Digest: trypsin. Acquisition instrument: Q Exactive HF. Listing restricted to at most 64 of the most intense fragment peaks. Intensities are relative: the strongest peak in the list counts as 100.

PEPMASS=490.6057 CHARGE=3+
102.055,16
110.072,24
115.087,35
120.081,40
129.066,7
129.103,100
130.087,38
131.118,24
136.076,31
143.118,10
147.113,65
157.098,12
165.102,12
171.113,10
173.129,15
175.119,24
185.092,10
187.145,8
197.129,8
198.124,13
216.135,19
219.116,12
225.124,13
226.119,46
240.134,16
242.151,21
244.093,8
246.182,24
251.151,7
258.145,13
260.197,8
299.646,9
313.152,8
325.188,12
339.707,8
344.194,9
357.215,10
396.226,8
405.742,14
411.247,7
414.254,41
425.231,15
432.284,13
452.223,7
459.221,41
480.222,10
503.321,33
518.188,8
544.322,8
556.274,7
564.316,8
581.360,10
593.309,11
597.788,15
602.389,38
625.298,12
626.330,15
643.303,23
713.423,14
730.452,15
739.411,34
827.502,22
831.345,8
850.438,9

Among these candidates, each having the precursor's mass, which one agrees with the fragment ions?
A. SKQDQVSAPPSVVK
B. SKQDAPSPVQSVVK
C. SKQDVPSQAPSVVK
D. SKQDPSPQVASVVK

Choice D (SKQDPSPQVASVVK). Counting the matched b and y ions gives 7 for A, 7 for B, 7 for C and 14 for D.

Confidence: 0.99
Fragment ions: y1-H2O = 129.103 | y1-NH3 = 130.087 | y1 = 147.113 | y3^2+ = 173.129 | b2-H2O = 198.124 | b2 = 216.135 | int. VAS-H2O = 240.134 | y2 = 246.182 | int. VAS = 258.145 | b6-H2O^2+ = 313.152 | int. PQV = 325.188 | b3 = 344.194 | y7-NH3^2+ = 357.215 | int. PQVA = 396.226 | y8-NH3^2+ = 405.742 | y8^2+ = 414.254 | y4 = 432.284 | b4 = 459.221 | y5 = 503.321 | b5 = 556.274 | y6 = 602.389 | b6-H2O = 625.298 | b6 = 643.303 | y7-NH3 = 713.423 | y7 = 730.452 | y8 = 827.502